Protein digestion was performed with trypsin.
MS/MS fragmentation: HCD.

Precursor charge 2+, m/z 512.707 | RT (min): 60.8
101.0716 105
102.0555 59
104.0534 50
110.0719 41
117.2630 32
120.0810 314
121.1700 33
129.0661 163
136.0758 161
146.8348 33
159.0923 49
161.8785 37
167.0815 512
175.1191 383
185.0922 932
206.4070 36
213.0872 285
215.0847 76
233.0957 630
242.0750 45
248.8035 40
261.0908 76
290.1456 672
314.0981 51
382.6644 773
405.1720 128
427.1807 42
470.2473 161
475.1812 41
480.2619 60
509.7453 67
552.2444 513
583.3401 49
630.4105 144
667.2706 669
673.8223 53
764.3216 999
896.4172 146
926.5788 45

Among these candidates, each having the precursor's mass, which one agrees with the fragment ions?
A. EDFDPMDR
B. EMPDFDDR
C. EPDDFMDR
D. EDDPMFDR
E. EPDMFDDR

B, peptide EMPDFDDR.

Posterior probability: 0.99
Annotated peaks: 102.0555 a1; 104.0534 immonium M; 120.0810 immonium F; 175.1191 y1; 185.0922 internal-PD-CO; 213.0872 internal-PD; 233.0957 a2; 261.0908 b2; 290.1456 y2; 382.6644 y6(2+); 405.1720 y3; 475.1812 internal-PDFD; 552.2444 y4; 667.2706 y5; 764.3216 y6